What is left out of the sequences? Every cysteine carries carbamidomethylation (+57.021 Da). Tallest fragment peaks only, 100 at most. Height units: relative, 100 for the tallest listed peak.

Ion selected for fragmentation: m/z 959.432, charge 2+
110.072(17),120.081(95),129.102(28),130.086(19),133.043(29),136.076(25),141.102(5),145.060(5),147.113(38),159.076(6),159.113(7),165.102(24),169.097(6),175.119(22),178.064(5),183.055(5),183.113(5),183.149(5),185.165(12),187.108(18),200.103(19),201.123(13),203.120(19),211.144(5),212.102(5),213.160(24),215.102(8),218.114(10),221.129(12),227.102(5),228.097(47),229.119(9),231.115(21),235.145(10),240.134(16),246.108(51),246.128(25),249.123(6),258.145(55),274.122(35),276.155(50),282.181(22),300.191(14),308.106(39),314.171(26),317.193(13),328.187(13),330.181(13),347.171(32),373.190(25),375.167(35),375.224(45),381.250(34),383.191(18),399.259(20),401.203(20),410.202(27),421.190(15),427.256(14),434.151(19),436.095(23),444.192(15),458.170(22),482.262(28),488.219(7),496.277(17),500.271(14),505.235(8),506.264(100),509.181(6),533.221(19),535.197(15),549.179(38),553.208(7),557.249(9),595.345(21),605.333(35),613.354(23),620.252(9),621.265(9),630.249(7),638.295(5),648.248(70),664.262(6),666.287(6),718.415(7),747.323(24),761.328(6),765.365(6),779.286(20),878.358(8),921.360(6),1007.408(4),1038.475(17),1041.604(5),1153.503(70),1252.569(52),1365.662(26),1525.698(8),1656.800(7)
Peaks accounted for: 147.11: y1 +K, 276.16: y2 +E, 375.22: y3 +V, 506.26: y4 +M, 605.33: y5 +V, 718.42: y6 +L, 1038.48: y8 +CC, 1153.50: y9 +D, 1252.57: y10 +V, 1365.66: y11 +L, 1525.70: y12 +C, 145.06: b2 +SG, 246.11: b3 +T, 553.21: b5 +FC, 666.29: b6 +L, 765.37: b7 +V, 129.10: y1-H2O, 130.09: y1-NH3, 258.15: y2-H2O, 228.10: b3-H2O, 375.17: b4-H2O, 535.20: b5-H2O, 218.11: a3, 638.30: a6, 328.19: LVD internal, 330.18: VMV internal, 373.19: CLV internal, 421.19: FCL internal, 434.15: CCL internal, 436.10: DCC internal, 488.22: CLVD internal, 533.22: CCLV internal, 549.18: DCCL internal, 120.08: imm F, 133.04: imm C(cam)
Peptide matches:
#1 SGTFCLVDCCLVMVEK - confident
Mods: only the fixed ones
Formula: C80H132N20O26S4
Calculated monoisotopic mass: 1916.8504 Da
From protein: protein-tyrosine-phosphatase (LOC118263451, A0A9R0EFY4)
Protein positions: 234-249
Taxon: Spodoptera frugiperda
Order not fixed by the main ion series: S1-G2

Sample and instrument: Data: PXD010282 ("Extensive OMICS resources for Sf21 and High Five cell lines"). The study's record names Spodoptera frugiperda and Trichoplusia ni. The proteins had been digested by trypsin. Where isotope peaks gave a fragment's charge, it was converted to its singly charged m/z.